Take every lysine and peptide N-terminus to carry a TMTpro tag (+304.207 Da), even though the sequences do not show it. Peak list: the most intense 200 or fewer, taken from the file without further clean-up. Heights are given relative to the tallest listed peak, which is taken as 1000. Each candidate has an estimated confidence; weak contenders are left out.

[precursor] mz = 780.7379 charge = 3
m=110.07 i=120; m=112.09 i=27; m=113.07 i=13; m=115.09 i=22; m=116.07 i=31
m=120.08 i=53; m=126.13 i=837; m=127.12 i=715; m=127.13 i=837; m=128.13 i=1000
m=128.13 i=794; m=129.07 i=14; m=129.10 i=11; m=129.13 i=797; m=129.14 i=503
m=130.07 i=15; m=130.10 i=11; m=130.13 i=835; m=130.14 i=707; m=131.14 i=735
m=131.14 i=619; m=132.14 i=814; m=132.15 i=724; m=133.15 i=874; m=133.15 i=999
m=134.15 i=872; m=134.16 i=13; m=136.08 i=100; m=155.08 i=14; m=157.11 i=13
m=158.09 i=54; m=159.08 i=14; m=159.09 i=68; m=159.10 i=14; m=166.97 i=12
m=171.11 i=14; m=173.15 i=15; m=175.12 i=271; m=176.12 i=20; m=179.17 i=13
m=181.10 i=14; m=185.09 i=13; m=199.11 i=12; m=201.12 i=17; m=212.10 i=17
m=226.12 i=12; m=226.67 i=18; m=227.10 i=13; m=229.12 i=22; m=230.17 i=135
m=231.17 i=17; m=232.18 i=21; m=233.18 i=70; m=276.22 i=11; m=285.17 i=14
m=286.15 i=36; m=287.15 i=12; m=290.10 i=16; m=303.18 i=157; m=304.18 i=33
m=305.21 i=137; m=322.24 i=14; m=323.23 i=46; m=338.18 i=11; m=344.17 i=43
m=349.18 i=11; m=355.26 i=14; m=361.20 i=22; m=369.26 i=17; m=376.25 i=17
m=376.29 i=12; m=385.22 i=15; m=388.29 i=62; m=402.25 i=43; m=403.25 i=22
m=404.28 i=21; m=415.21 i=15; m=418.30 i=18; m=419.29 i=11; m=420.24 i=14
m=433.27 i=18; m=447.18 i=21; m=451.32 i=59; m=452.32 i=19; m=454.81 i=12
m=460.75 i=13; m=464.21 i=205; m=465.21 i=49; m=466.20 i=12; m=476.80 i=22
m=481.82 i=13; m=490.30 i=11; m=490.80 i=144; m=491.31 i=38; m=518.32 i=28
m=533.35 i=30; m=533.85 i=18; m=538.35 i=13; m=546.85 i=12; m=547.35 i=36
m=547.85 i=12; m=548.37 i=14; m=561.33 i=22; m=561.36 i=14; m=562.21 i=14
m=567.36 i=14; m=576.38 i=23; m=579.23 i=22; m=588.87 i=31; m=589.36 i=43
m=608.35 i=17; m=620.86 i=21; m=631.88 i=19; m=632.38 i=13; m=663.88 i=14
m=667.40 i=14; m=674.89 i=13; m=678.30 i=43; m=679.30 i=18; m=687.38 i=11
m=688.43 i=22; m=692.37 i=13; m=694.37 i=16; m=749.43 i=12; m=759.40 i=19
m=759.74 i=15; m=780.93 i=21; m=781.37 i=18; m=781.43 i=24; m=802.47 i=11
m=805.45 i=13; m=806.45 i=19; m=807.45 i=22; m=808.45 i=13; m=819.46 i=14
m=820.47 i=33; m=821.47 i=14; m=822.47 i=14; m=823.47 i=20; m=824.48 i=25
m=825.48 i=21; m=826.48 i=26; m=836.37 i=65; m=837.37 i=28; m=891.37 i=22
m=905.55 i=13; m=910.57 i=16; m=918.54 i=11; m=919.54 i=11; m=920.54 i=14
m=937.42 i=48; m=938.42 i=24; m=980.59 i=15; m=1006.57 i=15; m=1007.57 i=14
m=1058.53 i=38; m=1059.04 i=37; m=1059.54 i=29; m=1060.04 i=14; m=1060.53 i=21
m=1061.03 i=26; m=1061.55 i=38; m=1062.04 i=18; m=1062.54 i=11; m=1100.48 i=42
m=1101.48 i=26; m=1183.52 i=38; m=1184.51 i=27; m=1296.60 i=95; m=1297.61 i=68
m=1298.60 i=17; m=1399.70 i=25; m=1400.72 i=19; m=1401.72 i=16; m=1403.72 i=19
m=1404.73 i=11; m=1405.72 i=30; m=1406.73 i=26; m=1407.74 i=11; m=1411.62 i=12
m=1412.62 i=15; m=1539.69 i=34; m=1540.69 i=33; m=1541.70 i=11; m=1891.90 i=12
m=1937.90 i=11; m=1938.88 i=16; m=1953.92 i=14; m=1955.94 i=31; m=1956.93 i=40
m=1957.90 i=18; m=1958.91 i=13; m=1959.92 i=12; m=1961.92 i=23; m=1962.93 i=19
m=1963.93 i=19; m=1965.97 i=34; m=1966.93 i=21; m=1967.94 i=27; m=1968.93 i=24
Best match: KGADIM(+15.99)YTGTVDCWR 99%
Modifications: oxidation on M6 | Molecular formula: C90[13C]14H164N22[15N]4O30S2 | Calculated monoisotopic mass: 2339.1899 Da | Share of listed intensity explained: 82% | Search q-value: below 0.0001 | Measured neutral mass: 2339.192 Da
Labelled peaks:
| m/z | ion |
|---|---|
| 112.09 | R-NH3 immonium |
| 126.13 | tag reporter |
| 127.12 | tag reporter |
| 127.13 | tag reporter |
| 128.13 | tag reporter |
| 128.13 | tag reporter |
| 129.13 | tag reporter |
| 129.14 | tag reporter |
| 130.13 | tag reporter |
| 130.14 | tag reporter |
| 131.14 | tag reporter |
| 131.14 | tag reporter |
| 132.14 | tag reporter |
| 132.15 | tag reporter |
| 133.15 | tag reporter |
| 133.15 | tag reporter |
| 134.15 | tag reporter |
| 134.16 | tag reporter |
| 136.08 | Y immonium |
| 157.11 | y1-H2O |
| 158.09 | y1-NH3 |
| 159.09 | W immonium |
| 175.12 | y1 |
| 176.12 | y1 iso1 |
| 305.21 | tag ion |
| 344.17 | y2-NH3 |
| 361.20 | y2 |
| 369.26 | b1(2+) |
| 447.18 | y3-NH3 |
| 464.21 | y3 |
| 465.21 | y3 iso1 |
| 490.80 | b4(2+) |
| 491.31 | b4(2+) iso1 |
| 547.35 | b5(2+) |
| 547.85 | b5(2+) iso1 |
| 562.21 | y4-NH3 |
| 579.23 | y4 |
| 620.86 | b6(2+) |
| 678.30 | y5 |
| 679.30 | y5 iso1 |
| 759.40 | prec-CH4SO(3+) |
| 759.74 | prec-CH4SO(3+) iso1 |
| 836.37 | y7 |
| 837.37 | y7 iso1 |
| 937.42 | y8 |
| 938.42 | y8 iso1 |
| 980.59 | b4 |
| 1100.48 | y9 |
| 1101.48 | y9 iso1 |
| 1183.52 | y10-CH4SO |
| 1296.60 | y11-CH4SO |
| 1297.61 | y11-CH4SO iso1 |
| 1298.60 | y11-CH4SO iso2 |
| 1411.62 | y12-CH4SO |
| 1412.62 | y12-CH4SO iso1 |
| 1539.69 | y14-CH4SO |
| 1540.69 | y14-CH4SO iso1 |
| 1541.70 | y14-CH4SO iso2 |

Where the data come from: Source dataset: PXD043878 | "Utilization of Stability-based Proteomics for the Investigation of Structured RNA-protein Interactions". Origin (species): Homo sapiens. Recorded for this sample: strain: LNCaP; material: nuclear lysate. The digesting enzyme was trypsin. The spectra come from Orbitrap Exploris 480, and fragmentation was by HCD.